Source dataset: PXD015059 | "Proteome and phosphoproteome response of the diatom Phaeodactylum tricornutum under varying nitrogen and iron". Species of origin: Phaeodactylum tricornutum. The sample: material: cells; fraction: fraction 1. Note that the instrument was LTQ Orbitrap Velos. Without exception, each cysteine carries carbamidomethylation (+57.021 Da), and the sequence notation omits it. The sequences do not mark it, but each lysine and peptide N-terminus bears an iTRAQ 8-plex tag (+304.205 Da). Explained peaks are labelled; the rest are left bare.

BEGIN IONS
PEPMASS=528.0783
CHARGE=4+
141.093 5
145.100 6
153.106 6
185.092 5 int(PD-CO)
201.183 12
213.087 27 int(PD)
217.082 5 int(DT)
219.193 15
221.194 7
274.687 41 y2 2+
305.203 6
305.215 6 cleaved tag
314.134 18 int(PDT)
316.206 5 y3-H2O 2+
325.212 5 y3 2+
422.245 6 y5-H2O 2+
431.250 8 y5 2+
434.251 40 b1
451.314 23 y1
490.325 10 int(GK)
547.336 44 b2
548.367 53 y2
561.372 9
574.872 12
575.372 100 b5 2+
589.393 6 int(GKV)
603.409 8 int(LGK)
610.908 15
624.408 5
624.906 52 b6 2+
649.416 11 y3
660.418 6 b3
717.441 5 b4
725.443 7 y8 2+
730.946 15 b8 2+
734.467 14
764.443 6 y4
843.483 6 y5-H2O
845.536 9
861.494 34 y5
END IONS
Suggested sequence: EILGKVPDTPK (confidence 0.99)
Modified residues: only the fixed ones; Molecular formula: C75[13C]21H165N22[15N]3O26; Theoretical neutral mass: 2108.2973 Da; Precursor error: -6.3 ppm; Share of listed intensity explained: 82%; Observed mass: 2108.284 Da; Residues whose order the peaks leave open: none